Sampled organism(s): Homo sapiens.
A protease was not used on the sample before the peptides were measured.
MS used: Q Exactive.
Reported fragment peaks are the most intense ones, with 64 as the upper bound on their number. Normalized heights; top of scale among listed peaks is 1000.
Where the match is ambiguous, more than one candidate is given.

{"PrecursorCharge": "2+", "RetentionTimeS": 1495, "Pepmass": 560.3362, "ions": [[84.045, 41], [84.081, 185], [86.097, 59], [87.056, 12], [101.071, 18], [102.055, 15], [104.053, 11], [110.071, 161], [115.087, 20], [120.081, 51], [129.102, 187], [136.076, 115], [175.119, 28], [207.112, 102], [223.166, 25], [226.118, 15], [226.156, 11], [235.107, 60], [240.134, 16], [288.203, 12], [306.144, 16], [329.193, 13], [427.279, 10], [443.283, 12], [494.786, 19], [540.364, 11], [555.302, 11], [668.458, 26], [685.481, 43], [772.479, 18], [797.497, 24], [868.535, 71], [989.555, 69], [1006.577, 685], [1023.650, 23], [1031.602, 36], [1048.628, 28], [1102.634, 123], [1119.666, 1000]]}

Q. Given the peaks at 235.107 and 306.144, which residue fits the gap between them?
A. The gap equals 71.037 and corresponds to alanine (A), which has a residue mass of 71.037.

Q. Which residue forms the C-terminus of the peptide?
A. Leucine or isoleucine, symbol L/I.

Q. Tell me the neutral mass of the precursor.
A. 1118.658 Da. Working: subtract the proton mass 1.00728 from the m/z, then multiply by 2.

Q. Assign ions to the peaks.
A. y2 (288.203), y5 (685.481), y7^2 (443.283), y8 (1048.628), b2 (235.107), b3 (306.144), b8^2 (494.786), y3-NH3 (427.279), y4-NH3 (540.364), y5-NH3 (668.458), y6-NH3 (797.497), y7-NH3 (868.535), y8-NH3 (1031.602), a2 (207.112), parent (1119.666), imm. E-H2O (84.045), imm. K-NH3 (84.081), imm. L/I (86.097), imm. E (102.055), imm. Y (136.076)

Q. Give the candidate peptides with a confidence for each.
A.
#1 AYAEKLRRL | very strong